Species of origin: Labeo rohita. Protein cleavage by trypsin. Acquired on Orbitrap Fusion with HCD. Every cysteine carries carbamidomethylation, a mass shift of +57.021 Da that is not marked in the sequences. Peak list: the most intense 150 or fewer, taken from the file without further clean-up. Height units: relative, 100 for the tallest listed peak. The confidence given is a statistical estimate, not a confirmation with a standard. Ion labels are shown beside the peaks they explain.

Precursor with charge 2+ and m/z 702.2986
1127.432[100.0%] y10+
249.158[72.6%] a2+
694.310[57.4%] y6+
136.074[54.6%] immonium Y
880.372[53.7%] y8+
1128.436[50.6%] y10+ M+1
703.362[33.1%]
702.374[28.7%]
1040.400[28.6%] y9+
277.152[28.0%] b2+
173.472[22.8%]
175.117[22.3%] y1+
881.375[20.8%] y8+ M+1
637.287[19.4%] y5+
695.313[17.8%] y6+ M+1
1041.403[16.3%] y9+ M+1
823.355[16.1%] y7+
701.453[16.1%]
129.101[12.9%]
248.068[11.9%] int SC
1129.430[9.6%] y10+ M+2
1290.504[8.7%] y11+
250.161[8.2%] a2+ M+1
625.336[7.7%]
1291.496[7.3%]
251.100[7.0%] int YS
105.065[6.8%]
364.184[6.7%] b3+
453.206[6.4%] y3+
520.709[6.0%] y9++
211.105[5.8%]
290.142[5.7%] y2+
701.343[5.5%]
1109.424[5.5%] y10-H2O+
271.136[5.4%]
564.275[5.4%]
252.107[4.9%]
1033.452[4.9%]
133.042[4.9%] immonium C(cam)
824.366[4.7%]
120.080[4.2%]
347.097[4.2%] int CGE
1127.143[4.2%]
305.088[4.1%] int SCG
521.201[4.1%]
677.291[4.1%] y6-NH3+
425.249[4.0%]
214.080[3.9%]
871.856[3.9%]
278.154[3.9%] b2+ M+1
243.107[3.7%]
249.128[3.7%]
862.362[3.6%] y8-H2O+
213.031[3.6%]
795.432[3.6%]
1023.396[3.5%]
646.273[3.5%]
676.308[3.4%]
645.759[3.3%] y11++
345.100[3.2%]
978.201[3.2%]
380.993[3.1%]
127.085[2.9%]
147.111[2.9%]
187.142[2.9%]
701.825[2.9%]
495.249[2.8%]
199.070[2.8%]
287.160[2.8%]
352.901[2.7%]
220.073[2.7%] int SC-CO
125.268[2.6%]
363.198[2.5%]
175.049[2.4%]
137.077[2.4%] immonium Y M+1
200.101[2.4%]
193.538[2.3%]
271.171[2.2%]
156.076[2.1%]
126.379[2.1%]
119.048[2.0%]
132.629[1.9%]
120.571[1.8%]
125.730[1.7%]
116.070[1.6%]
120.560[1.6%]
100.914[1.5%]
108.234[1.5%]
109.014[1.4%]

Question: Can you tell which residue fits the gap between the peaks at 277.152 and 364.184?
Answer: Observed difference: 87.032. Matching residue: serine (S). Residue mass: 87.032.

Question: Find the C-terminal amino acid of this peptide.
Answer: R = arginine.

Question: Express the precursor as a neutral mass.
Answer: Using (m/z − 1.00728) × 2, the mass is 1402.583 Da.

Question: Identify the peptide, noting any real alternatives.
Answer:
- LYSCGEGPSYDR (99%)

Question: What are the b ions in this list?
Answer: b2 and b3.

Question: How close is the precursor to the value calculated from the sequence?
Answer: Error in ppm: +0.2 (calculated m/z 702.2984).

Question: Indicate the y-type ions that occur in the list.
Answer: y1, y2, y3, y5, y6, y7, y8, y9, y10 and y11.

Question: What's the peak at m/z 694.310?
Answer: The ion y6+ gives the peak at m/z 694.310; it corresponds to the last 6 residues (GPSYDR), charge 1+.